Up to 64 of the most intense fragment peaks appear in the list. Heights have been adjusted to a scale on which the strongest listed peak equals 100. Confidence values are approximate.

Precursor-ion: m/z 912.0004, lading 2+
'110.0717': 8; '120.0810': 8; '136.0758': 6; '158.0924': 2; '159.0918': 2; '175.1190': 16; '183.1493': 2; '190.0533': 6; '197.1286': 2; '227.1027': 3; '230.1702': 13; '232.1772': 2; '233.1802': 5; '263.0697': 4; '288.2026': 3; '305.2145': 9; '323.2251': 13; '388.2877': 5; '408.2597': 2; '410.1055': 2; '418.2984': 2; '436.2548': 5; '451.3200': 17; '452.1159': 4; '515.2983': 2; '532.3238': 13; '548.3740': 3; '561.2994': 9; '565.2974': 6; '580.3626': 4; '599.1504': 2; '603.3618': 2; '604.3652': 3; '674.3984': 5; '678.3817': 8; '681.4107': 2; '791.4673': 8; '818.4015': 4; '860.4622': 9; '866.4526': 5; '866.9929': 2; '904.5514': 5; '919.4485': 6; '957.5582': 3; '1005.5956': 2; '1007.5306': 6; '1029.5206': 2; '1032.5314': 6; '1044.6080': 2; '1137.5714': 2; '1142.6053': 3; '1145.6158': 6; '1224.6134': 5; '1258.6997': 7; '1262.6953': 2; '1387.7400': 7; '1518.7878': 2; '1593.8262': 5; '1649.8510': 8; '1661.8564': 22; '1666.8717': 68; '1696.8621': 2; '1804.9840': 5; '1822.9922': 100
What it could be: {"[TMTpro]-MELLLTGAEGISER": "99%"}
Error: +1.7 ppm; Matched intensity: 42%; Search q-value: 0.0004; From protein: LIM and calponin homology domains-containing protein 1 (LOC103057154, A0A9F5J1J5); Protein positions: 32-45; Species: Python bivittatus; Precursor neutral mass: 1821.986 Da; Residues whose order the peaks leave open: G7-E9, G10-E13
Explained peaks: 1822.9922 (precursor); 175.1190 (y1); 305.2145 (whole tag); 561.2994 (y5); 791.4673 (b4); 678.3817 (b3); 1387.7400 (y13); 1258.6997 (y12); 565.2974 (b2); 1145.6158 (y11); 1032.5314 (y10); 919.4485 (y9); 436.2548 (b1); 904.5514 (b5); 818.4015 (y8); 1044.6080 (b7-H2O); 1262.6953 (b9); 158.0924 (y1-NH3); 408.2597 (a1); 1005.5956 (b6)

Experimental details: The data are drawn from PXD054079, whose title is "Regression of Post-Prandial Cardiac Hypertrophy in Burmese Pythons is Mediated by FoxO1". The sample derives from Python bivittatus. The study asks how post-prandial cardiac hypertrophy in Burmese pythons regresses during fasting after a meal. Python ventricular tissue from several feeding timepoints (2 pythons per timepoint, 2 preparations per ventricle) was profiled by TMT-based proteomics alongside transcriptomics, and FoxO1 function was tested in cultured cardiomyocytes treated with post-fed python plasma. Sample details: material: heart ventricle tissue; mixed: pooled feeding timepoints (TMT multiplex). The protease used was trypsin. For these measurements the instrument was Q Exactive HF-X. Processing: isotope clusters collapsed and converted to charge 1; other peaks left as measured.